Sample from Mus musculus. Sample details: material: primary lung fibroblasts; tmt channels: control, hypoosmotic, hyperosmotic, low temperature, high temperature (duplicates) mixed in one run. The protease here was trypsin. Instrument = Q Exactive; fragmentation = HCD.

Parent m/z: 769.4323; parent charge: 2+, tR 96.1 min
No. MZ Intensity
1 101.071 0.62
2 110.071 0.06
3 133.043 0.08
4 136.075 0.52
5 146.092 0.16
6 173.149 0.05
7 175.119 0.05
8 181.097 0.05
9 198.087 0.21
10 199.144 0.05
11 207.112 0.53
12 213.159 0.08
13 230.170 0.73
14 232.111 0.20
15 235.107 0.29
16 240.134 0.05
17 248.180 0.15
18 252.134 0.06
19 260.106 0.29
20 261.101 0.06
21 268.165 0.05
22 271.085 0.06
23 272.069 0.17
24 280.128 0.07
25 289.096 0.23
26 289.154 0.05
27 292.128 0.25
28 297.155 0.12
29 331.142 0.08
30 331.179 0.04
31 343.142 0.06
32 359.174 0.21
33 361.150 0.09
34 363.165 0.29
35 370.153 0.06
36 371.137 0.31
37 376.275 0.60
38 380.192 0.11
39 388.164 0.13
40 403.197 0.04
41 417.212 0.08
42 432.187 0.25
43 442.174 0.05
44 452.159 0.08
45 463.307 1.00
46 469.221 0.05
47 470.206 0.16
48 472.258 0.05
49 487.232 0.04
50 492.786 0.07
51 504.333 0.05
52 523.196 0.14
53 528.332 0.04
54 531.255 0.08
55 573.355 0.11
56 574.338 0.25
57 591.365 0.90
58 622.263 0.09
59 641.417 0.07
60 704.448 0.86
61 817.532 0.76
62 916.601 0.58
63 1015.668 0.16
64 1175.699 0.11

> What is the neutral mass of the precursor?
It comes to 1536.850 Da, via (m/z − 1.00728) × 2.

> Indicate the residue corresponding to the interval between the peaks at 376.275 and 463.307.
Difference 87.032, in line with serine (S) (residue mass 87.032).

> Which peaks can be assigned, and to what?
101.071  imm. Q
133.043  imm. C(cam)
136.075  imm. Y
199.144  int(VV)
207.112  a2
213.159  int(VL)
230.170  intact tag
232.111  int(C(cam)V-CO)
235.107  b2
260.106  int(C(cam)V)
261.101  int(QC(cam)-CO)
289.096  int(QC(cam))
292.128  int(YQ)
359.174  int(C(cam)VV)
363.165  b3
376.275  y1
388.164  int(QC(cam)V)
452.159  int(YQC(cam))
463.307  y2
472.258  int(C(cam)VVL)
487.232  int(QC(cam)VV)
523.196  b4
573.355  y3-H2O
574.338  y3-NH3
591.365  y3
622.263  b5
704.448  y4
817.532  y5
916.601  y6
1015.668  y7
1175.699  y8

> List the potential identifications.
AYQC(cam)VVLLQSK(tmt), 0.99

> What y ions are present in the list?
y1, y2, y3, y4, y5, y6, y7 and y8.

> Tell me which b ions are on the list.
b2, b3, b4 and b5.

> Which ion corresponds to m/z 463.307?
You are looking at y2 at m/z 463.307, which corresponds to the last 2 residues (SK), charge 1+.